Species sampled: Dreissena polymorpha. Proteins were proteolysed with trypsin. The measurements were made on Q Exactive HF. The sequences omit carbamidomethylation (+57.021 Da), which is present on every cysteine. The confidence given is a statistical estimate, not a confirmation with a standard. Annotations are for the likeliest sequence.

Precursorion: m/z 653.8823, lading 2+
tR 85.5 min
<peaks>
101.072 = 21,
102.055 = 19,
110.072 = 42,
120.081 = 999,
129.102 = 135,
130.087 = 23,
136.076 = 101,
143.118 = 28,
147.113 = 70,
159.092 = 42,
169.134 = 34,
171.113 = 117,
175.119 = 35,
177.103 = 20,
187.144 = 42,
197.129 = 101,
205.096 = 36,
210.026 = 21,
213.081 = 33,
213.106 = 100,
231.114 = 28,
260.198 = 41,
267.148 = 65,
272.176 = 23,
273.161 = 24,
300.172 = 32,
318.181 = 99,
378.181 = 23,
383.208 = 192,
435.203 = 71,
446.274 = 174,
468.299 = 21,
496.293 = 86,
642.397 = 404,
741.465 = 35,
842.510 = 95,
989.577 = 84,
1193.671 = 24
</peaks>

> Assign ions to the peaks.
imm(F) at 120.08, y1-H2O at 129.10, y1-NH3 at 130.09, a2 at 143.12, y1 at 147.11, imm(W) at 159.09, int. VP-CO at 169.13, b2 at 171.11, int. GF-CO at 177.10, int. VP at 197.13, int. GF at 205.10, y2 at 260.20, b3-H2O at 300.17, b3 at 318.18, int. PVW at 383.21, y3 at 446.27, int. PVWL at 496.29, y5 at 642.40, y6 at 741.47, y7 at 842.51, y8 at 989.58, y10 at 1193.67

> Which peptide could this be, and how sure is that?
{"IGFFTVPVWLK": "confident"}